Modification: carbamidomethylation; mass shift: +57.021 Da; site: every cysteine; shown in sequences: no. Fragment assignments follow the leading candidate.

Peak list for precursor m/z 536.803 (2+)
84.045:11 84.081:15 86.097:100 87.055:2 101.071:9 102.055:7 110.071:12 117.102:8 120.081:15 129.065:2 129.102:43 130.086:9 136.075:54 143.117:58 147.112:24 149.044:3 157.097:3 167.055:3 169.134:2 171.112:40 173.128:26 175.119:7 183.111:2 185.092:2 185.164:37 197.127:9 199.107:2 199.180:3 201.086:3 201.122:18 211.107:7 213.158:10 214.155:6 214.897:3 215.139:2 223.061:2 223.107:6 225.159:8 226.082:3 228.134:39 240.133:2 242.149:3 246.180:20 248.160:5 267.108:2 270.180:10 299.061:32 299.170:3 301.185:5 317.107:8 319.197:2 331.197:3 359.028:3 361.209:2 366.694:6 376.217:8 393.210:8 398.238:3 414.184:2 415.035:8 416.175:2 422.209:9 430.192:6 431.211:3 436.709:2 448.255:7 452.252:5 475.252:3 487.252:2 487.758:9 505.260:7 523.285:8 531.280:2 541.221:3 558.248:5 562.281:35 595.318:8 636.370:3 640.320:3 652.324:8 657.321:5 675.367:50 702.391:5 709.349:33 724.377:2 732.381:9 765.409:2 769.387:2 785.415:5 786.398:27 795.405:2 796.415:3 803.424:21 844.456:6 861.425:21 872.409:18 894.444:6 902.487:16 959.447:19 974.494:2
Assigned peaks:
  86.097 L/I immonium
  143.117 a2
  675.367 y6
  129.102 y1-H2O
  171.112 b2
  562.281 y5
  786.398 y7-NH3
  147.112 y1
  803.424 y7
  246.180 y2
  902.487 y8
  84.081 K-NH3 immonium
  84.045 Q-NH3 immonium
  270.180 b3
  130.086 y1-NH3
  101.071 Q immonium
  317.107 int SND
  393.210 y7-H2O^2+
  430.192 int ISND
  785.415 y7-H2O
  398.238 b4
  475.252 y4
  361.209 y3
  87.055 N immonium
  416.175 int SNDV
Rank 1: GIVQISNDVK [0.99]
PTMs: none | Formula: C46H81N13O16 | Monoisotopic mass: 1071.5924 Da | Intensity explained: 47% | Cleavages seen: 8 of 9 | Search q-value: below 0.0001 | Protein match: Tyr recombinase domain-containing protein (100122952, A0A7M7HH37) | Residues: 490-499 | Protein's organism: Nasonia vitripennis | Observed mass: 1071.591 Da
Looks chimeric with: QNSGTVKEEIAGFTK (3+, m/z 536.95): y2 248.160, y4 452.252, y5 523.285, y6 636.370, y7 765.409

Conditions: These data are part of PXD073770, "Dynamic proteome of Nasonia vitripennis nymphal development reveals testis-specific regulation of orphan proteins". Sample: Nasonia vitripennis. Digest: trypsin. Note that the instrument was Q Exactive HF.